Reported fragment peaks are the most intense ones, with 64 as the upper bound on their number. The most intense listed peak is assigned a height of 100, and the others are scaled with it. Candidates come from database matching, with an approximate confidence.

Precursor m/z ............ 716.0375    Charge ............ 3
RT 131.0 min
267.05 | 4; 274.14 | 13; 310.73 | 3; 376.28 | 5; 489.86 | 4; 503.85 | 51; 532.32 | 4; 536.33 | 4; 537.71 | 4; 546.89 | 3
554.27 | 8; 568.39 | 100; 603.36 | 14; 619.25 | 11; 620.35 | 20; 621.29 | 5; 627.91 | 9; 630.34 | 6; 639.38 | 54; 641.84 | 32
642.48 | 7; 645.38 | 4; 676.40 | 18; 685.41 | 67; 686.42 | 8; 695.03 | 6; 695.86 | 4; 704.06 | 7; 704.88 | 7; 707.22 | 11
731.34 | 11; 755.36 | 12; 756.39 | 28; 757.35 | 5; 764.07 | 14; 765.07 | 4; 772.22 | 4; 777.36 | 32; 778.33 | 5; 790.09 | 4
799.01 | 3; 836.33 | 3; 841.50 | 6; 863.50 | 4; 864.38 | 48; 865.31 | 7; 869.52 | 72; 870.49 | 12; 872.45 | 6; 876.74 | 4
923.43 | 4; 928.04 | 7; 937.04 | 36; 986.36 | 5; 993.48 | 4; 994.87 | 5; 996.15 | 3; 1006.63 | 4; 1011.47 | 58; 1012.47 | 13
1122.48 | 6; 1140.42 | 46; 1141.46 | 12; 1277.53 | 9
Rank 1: (+229.16)-VLQDAIHEFSGTSEEVR [99%]
Modified residues: a TMT 6/10/11-plex tag on the N-terminus
Monoisotopic mass: 2145.0905 Da
Bonds covered: 11 of 16
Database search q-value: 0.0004
Neutral mass: 2145.091 Da
Residues the ladder does not order: V1-D4, G11-T12, V16-R17
What each peak is: y(2) +VR at 274.14 | y(4) +EE at 532.32 | y(5) +S at 619.25 | y(7) +GT at 777.36 | y(8) +S at 864.38 | y(9) +F at 1011.47 | y(10) +E at 1140.42 | y(11) +H at 1277.53 | y(11)++ at 639.38 | y(13)++ +AI at 731.34 | b(5) at 756.39 | b(6) +I at 869.52 | b(7) +H at 1006.63 | b(7)++ at 503.85 | b(8)++ +E at 568.39 | b(9)++ +F at 641.84 | b(14)++ at 872.45 | b(15)++ +E at 937.04 | y(9)-H2O at 993.48 | y(10)-H2O at 1122.48 | y(11)-H2O++ at 630.34 | b(10)-H2O++ at 676.40 | b(12)-H2O++ at 755.36 | b(13)-H2O++ at 799.01 | b(14)-H2O++ at 863.50 | b(15)-H2O++ at 928.04 | a(6) at 841.50 | b(4) or b(10)++ at 685.41 | b(5) isotope at 757.35 | y(7) isotope at 778.33 | y(8) isotope at 865.31 | b(6) isotope at 870.49 | y(9) isotope at 1012.47 | y(10) isotope at 1141.46

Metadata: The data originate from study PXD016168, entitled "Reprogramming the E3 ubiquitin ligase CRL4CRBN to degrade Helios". The sample was sourced from Homo sapiens. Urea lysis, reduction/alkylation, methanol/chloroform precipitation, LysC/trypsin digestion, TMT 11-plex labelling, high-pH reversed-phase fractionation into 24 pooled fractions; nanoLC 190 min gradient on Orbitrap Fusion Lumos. Recorded for this sample: run type: fraction series; strain: Jurkat; material: cells; health: T-cell acute lymphoblastic leukemia cell line; time: 4 hours; tmt channels: vehicle (DMSO) x3, ALV1 1 µM, ALV2 1 µM; fraction: 2. The digestion used trypsin. The instrument was Orbitrap Fusion Lumos, and the fragmentation method was CID. The fragment scans are low resolution (about ±0.5 m/z).